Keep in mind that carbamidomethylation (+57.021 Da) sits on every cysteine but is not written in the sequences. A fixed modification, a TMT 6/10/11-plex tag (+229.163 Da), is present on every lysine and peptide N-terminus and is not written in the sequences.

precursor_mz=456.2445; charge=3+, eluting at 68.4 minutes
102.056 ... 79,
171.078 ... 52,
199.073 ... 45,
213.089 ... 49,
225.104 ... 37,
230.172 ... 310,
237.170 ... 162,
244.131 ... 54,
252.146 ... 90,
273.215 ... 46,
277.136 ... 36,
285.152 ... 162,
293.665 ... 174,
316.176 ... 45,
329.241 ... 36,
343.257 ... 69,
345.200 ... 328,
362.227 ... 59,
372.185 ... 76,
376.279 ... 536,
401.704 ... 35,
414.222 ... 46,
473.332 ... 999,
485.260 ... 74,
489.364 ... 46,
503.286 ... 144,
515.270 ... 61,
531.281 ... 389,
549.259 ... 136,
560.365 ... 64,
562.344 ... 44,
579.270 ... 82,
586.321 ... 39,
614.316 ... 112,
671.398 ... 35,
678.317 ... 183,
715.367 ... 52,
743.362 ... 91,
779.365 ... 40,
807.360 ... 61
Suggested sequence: DWM(ox)ESPK (prob. 0.99)
Calculated mass: 1365.7004 Da; Bonds covered: 6 of 6; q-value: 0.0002; Protein's organism: Desulfitobacterium hafniense; Stretches of unproven order: none
Marked peaks: 376.279 is y1, 473.332 is y2, 237.170 is y2++, 560.365 is y3, 345.200 is b1, 531.281 is b2, 678.317 is b3, 807.360 is b4, 671.398 is y4-H2O, 614.316 is b3-CH4SO, 743.362 is b4-CH4SO, 503.286 is a2, 779.365 is a4, 102.056 is imm(E), 230.172 is whole tag

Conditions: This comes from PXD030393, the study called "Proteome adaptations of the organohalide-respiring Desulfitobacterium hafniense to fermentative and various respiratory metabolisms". The biological source of the sample is Desulfitobacterium hafniense DCB-2. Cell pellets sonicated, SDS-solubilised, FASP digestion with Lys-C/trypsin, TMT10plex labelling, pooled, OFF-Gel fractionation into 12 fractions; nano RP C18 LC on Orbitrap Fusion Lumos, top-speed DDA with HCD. The digesting enzyme was trypsin. Fragment spectra were generated by HCD and measured on Orbitrap Fusion Lumos.